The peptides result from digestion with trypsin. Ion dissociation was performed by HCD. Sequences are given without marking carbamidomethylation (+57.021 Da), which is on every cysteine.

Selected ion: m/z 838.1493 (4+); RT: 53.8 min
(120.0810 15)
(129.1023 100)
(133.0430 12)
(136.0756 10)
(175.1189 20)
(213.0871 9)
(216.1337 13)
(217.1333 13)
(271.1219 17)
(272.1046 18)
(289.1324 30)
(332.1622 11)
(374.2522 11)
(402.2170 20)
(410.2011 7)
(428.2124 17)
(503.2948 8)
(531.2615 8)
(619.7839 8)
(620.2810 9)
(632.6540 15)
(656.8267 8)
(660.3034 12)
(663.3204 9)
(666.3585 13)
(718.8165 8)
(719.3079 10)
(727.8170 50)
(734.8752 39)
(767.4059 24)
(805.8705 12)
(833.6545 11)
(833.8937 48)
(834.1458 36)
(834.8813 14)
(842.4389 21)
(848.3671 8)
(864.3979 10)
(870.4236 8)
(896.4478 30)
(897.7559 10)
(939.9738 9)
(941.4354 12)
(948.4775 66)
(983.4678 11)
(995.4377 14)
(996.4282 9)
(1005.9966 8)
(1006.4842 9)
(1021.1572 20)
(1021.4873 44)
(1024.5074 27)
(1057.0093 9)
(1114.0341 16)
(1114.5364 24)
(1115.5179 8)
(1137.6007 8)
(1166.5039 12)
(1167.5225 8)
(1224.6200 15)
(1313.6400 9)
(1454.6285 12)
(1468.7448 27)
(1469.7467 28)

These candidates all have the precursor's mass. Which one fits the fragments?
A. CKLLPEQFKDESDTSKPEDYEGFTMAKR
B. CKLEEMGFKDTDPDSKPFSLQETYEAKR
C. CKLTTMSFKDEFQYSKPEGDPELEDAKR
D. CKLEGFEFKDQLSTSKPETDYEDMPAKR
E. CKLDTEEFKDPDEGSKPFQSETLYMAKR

Answer: B
Per candidate, the matched b and y ions number 7 for A, 28 for B, 6 for C, 9 for D and 6 for E.

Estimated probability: 0.99
Labelled peaks: 120.08 immonium F, 133.04 a1, 136.08 immonium Y, 175.12 y1, 213.09 DP internal, 216.13 SK internal, 271.12 b2-H2O, 272.10 b2-NH3, 289.13 b2, 332.16 PFS internal, 374.25 y3, 402.22 b3, 428.21 PDSK internal, 503.29 y4, 531.26 b4, 619.78 b10++, 620.28 b10++ iso1, 632.65 y16+++, 660.30 b5, 666.36 y5, 718.82 b12-H2O++, 719.31 b12-NH3++, 727.82 b12++, 734.88 y12++, 767.41 y6, 833.65 precursor-H2O++++, 833.89 precursor-NH3++++, 834.15 precursor-NH3++++ iso1, 842.44 y14++, 848.37 b7, 896.45 y7, 939.97 y16-NH3++, 941.44 b16++, 948.48 y16++, 983.47 y25+++, 995.44 b8, 1006.00 y17++, 1006.48 y8-H2O, 1021.16 y26+++, 1021.49 y26+++ iso1, 1024.51 y8, 1114.03 y19++, 1114.54 y19++ iso1, 1137.60 y9, 1224.62 y10, 1454.63 b12, 1468.74 y12, 1469.75 y12 iso1